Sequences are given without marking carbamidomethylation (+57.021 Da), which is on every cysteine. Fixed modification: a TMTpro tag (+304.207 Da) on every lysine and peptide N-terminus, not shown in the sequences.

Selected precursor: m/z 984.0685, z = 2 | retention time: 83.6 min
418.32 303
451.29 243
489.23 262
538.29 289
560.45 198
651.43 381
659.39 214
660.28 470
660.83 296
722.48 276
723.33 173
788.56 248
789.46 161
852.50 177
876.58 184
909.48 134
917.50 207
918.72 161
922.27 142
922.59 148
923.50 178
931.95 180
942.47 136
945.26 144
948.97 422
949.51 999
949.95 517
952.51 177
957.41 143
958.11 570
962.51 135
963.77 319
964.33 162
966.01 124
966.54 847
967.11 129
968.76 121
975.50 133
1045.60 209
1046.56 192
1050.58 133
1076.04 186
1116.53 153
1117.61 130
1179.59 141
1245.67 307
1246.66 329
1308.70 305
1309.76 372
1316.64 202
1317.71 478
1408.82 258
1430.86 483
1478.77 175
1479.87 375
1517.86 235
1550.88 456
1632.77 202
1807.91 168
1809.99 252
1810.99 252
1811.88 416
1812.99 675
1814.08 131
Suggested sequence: LAAVEEQAEALSK
Assignment confidence: 0.99
Next best: none found
Chemical formula: C74[13C]14H149N17[15N]4O28 | Calculated monoisotopic mass: 1966.1232 Da | Mass error: -0.4 ppm | Matched intensity: 27% | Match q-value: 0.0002 | Measured neutral mass: 1966.122 Da
Peak annotations:
418.32 303 b1
451.29 243 y1
489.23 262 b2
538.29 289 y2
560.45 198 b3
651.43 381 y3
659.39 214 b4
660.28 470 ?
660.83 296 ?
722.48 276 y4
723.33 173 ?
788.56 248 b5
789.46 161 b5 isotope
852.50 177 ?
876.58 184 ?
909.48 134 ?
917.50 207 b6
918.72 161 ?
922.27 142 ?
922.59 148 y6
923.50 178 ?
931.95 180 ?
942.47 136 ?
945.26 144 ?
948.97 422 ?
949.51 999 ?
949.95 517 ?
952.51 177 ?
957.41 143 ?
958.11 570 ?
962.51 135 ?
963.77 319 ?
964.33 162 ?
966.01 124 ?
966.54 847 ?
967.11 129 ?
968.76 121 ?
975.50 133 ?
1045.60 209 b7
1046.56 192 ?
1050.58 133 y7
1076.04 186 ?
1116.53 153 b8
1117.61 130 b8 isotope
1179.59 141 y8
1245.67 307 b9
1246.66 329 ?
1308.70 305 y9
1309.76 372 ?
1316.64 202 b10
1317.71 478 ?
1408.82 258 ?
1430.86 483 ?
1478.77 175 y11
1479.87 375 ?
1517.86 235 ?
1550.88 456 ?
1632.77 202 ?
1807.91 168 ?
1809.99 252 ?
1810.99 252 ?
1811.88 416 ?
1812.99 675 ?
1814.08 131 ?

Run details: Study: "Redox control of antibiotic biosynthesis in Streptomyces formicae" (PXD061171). The sample derives from Streptomyces formicae. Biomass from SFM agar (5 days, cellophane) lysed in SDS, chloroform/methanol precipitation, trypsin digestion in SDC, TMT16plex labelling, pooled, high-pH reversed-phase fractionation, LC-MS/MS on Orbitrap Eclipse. Digestion was done with trypsin. Which instrument and fragmentation? Orbitrap Eclipse and CID. Low-resolution MS/MS; allow 0.5 m/z on fragment masses.